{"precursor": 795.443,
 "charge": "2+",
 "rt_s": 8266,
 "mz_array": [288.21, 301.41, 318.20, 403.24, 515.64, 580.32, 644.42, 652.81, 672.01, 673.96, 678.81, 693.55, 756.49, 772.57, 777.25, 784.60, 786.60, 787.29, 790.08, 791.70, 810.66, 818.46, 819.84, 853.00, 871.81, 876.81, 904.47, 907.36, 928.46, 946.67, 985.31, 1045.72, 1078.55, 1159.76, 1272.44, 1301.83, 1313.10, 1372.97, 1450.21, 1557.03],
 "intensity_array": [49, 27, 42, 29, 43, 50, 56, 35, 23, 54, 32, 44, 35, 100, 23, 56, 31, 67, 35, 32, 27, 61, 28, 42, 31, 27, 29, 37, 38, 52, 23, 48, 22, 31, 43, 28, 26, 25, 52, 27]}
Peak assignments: 288.21 -> y2; 515.64 -> y4; 644.42 -> y5; 772.57 -> y6; 1045.72 -> y8; 1159.76 -> y9; 580.32 -> y9^2; 1272.44 -> y10; 693.55 -> y11^2; 318.20 -> b3; 818.46 -> b7; 946.67 -> b8; 928.46 -> b8-H2O; 403.24 -> a4; 786.60 -> parent-H2O^2
Peptide call: GFLINC[+57.0215]IQENILR
Conf.: almost certain, 99%
Alternative assignments: none found
Modifications: carbamidomethylation on C6; Bond coverage: 8 of 12; Protein: Acetylornithine aminotransferase (argD, A0A975BTN6); Residues: 358-370; Taxon: Desulfonema magnum; Stretches of unproven order: G1-F2, C6-I7, N10-I11, L12-R13

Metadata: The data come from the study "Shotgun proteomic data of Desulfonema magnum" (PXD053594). Species of origin: Desulfonema magnum str. Montpellier. Experimental condition: material: cells; medium: fumarate; extract: whole-cell lysate, in-solution tryptic digest (shotgun). Cleavage enzyme: trypsin. The measurements were made on Bruker Daltonics amaZon series. Fragment m/z values are accurate only to about 0.5.